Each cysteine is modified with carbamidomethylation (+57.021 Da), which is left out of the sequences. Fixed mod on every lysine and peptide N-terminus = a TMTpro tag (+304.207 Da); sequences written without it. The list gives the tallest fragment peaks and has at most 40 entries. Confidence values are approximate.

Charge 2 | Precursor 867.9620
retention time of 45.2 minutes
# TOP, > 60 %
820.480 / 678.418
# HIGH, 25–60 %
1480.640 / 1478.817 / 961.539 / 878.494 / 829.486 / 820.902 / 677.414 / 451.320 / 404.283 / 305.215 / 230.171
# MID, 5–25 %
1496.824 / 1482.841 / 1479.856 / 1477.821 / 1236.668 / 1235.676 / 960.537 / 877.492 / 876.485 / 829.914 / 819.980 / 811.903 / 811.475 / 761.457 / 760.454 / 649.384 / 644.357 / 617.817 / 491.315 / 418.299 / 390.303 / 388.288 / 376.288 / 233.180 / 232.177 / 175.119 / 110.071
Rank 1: VSGTLDT(+79.97)PEK, probability 99%
PTMs: phosphorylation on T7 | Elemental formula: C60[13C]14H126N13[15N]4O27P | Calculated monoisotopic mass: 1733.9098 Da | Precursor mass error: -0.2 ppm | Cleavages seen: 6 of 9 | Protein: MKI67 FHA domain-interacting nucleolar phosphoprotein (NIFK, Q9BYG3) | Protein positions: 217-226 | Organism: Homo sapiens | Neutral mass: 1733.909 Da
Fragment annotation: 451.32 is y1; 677.41 is y3; 404.28 is b1; 491.32 is b2; 649.38 is b4; 877.49 is b6; 760.45 is y4-H3PO4; 960.54 is b7-H3PO4; 376.29 is a1; 305.22 is tag ion

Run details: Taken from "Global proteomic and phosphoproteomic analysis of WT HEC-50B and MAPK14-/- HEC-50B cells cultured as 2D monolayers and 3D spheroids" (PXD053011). Source species: Homo sapiens. Sample details: strain: HEC-50B; material: cells; time: 12 days culture; extract: phosphopeptides (Fe-NTA enrichment); mixed conditions: wild type and MAPK14 knockout, 2D monolayer and 3D spheroid; fraction: 3. Proteolytic enzyme: trypsin. Instrument: Orbitrap Exploris 480, HCD.